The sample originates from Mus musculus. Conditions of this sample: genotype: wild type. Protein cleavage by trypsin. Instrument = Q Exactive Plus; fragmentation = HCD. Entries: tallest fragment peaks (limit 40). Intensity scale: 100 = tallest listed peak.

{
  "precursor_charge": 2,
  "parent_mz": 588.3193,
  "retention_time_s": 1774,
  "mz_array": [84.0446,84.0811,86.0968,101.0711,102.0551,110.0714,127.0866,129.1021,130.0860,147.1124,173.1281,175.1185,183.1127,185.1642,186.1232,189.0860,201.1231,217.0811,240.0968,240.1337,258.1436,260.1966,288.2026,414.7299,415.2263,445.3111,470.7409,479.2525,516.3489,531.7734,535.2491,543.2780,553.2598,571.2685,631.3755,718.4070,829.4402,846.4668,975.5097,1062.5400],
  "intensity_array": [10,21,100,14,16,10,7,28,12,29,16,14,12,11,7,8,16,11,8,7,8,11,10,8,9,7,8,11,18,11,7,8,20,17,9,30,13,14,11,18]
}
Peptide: ISEQSDAK(+57.02)LK
How sure: probable
Mods: carbamidomethylation on K8
Formula: C49H86N14O19
Mass error: +4.0 ppm
Matched intensity: 77%
Bonds covered: 9 of 9
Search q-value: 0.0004
Taxon: Mus musculus
Order not fixed by the main ion series: none
Peak annotations:
- 84.0446: immonium E-H2O
- 84.0811: immonium K-NH3
- 86.0968: immonium L/I
- 101.0711: immonium Q
- 102.0551: immonium E
- 129.1021: y1-H2O
- 130.0860: y1-NH3
- 147.1124: y1
- 173.1281: a2
- 183.1127: b2-H2O
- 189.0860: int(SE-CO)
- 201.1231: b2
- 217.0811: int(SE)
- 260.1966: y2
- 414.7299: y7-H2O++
- 415.2263: y7-NH3++
- 445.3111: y3
- 479.2525: y8-H2O++
- 516.3489: y4
- 531.7734: y9++
- 631.3755: y5
- 718.4070: y6
- 829.4402: y7-NH3
- 846.4668: y7
- 975.5097: y8
- 1062.5400: y9